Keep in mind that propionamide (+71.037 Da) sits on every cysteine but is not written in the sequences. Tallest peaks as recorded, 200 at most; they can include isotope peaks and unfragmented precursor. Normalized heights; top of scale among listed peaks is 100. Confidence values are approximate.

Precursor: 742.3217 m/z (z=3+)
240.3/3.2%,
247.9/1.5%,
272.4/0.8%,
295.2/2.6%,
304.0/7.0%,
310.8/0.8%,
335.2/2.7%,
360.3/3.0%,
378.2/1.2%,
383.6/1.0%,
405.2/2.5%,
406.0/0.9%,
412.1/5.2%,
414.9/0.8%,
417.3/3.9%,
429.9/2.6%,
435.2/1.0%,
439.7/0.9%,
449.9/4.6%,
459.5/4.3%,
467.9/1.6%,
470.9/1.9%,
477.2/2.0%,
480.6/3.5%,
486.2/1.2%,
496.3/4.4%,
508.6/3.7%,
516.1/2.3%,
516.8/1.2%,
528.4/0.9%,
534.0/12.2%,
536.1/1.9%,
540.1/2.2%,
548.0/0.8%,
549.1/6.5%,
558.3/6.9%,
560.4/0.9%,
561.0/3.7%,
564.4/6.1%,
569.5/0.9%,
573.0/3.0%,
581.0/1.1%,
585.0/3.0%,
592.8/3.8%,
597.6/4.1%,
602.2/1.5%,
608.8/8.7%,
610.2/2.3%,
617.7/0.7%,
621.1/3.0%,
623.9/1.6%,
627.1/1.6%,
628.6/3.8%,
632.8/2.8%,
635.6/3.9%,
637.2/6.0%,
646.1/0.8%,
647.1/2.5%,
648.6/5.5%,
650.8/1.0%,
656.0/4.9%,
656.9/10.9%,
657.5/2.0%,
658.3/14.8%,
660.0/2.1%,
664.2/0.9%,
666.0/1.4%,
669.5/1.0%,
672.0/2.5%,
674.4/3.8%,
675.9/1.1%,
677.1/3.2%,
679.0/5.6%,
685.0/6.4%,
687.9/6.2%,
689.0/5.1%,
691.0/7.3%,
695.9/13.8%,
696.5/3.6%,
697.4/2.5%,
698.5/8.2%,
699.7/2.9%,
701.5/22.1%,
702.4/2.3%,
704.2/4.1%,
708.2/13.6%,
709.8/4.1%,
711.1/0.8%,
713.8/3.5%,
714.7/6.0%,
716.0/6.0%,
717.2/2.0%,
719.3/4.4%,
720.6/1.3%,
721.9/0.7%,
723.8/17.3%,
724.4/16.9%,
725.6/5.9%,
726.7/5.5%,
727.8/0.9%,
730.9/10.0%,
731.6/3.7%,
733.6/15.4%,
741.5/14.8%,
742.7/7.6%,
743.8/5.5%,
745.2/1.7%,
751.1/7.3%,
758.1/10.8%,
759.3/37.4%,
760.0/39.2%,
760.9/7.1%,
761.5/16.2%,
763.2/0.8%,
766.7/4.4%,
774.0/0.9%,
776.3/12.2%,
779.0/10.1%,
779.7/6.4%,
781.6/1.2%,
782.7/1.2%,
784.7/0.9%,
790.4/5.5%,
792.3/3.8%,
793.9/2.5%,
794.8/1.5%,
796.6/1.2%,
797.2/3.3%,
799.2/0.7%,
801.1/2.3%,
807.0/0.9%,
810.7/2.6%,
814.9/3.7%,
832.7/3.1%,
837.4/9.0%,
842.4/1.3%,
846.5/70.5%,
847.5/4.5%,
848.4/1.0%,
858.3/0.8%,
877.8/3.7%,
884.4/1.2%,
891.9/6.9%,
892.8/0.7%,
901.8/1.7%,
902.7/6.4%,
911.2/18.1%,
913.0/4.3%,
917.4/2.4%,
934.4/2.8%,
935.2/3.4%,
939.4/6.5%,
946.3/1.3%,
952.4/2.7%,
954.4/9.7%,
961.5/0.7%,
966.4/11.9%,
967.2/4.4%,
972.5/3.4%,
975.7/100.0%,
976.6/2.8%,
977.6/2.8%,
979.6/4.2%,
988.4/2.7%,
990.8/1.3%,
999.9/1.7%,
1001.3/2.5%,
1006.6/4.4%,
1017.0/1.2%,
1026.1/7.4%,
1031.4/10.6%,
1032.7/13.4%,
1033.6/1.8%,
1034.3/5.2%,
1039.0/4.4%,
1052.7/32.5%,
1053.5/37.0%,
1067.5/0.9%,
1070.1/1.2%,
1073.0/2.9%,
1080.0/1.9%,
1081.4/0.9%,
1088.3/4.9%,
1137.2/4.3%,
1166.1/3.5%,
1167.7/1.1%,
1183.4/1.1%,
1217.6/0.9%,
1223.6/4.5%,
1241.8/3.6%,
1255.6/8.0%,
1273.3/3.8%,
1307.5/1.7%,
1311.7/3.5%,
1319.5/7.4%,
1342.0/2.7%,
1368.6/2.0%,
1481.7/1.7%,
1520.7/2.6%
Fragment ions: 558.3 -> y5, 917.4 -> y8, 608.8 -> y11 2+, 759.3 -> y14 2+, 846.5 -> y15 2+, 911.2 -> y16 2+, 975.7 -> y17 2+, 405.2 -> b3, 534.0 -> b4, 708.2 -> b5, 952.4 -> b7, 1255.6 -> y12-H2O, 837.4 -> y15-H2O 2+, 966.4 -> y17-H2O 2+, 406.0 -> b3 iso1
Shortlist:
#1 CTEECPFGALDDDEKGTPR - 0.99
PTMs: only the fixed ones
Calculated mass: 2223.9412 Da
Protein: Hydrogenase iron-sulfur subunit (Defa_00590, A0ABQ0E4F5)
Residues the ladder does not order: C1-T2, P6-F7, A9-D11, D12-E14, K15-R19

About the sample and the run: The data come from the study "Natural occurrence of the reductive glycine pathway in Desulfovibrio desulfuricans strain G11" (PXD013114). The biological material was derived from Desulfovibrio falkowii. Conditions of this sample: strain: G11 (DSM 7057); material: cells; medium: heterotrophic (acetate/H2/CO2/sulphate); time: late exponential phase. The digestion used trypsin. Note that the data were acquired on LTQ Orbitrap with CID fragmentation. The fragment scans are low resolution (about ±0.5 m/z).